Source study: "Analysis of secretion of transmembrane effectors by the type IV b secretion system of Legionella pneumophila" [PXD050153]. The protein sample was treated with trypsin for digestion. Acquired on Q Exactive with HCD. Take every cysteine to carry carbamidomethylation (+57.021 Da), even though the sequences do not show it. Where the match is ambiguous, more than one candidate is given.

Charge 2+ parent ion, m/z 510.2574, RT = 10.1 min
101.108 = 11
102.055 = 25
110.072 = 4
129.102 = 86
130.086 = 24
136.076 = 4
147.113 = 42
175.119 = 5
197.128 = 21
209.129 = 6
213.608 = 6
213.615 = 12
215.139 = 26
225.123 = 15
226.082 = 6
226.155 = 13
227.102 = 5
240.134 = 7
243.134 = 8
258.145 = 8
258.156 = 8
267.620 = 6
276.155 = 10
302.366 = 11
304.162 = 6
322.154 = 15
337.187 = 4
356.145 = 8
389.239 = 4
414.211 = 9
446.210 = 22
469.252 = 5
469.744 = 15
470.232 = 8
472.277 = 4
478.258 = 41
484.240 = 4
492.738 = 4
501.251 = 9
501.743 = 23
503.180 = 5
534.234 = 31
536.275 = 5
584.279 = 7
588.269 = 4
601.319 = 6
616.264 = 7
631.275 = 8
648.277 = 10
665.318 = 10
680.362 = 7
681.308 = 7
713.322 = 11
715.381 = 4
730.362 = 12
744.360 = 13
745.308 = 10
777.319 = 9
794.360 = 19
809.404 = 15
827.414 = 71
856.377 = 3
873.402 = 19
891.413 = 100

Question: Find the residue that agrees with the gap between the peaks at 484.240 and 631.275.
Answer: The spacing comes out at 147.035. That corresponds to methionine (M) with oxidation, residue mass 147.035.

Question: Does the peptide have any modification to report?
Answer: Yes. Modification list: oxidation on M5.

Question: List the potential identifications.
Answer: {"KPEEM(ox)LEK": "almost certain"}

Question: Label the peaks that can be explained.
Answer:
101.108: a1+
102.055: immonium E
129.102: y1-H2O+
130.086: y1-NH3+
147.113: y1+
209.129: b2-NH3+
226.155: b2+
258.145: y2-H2O+
276.155: y2+
337.187: b3-H2O+
356.145: int(PEE)
389.239: y3+
414.211: y7-CH4SO++
446.210: y7++
472.277: y4-CH4SO+
478.258: p-CH4SO++
484.240: b4+
501.251: p-H2O++
501.743: p-NH3++
503.180: int(PEEM(ox))
536.275: y4+
601.319: y5-CH4SO+
616.264: int(PEEM(ox)L)
631.275: b5+
665.318: y5+
680.362: b6-CH4SO+
730.362: y6-CH4SO+
744.360: b6+
745.308: int(PEEM(ox)LE)
794.360: y6+
809.404: b7-CH4SO+
827.414: y7-CH4SO+
856.377: b7-NH3+
873.402: b7+
891.413: y7+

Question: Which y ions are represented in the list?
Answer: y1, y2, y3, y4, y5, y6 and y7.

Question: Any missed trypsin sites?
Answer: There are none.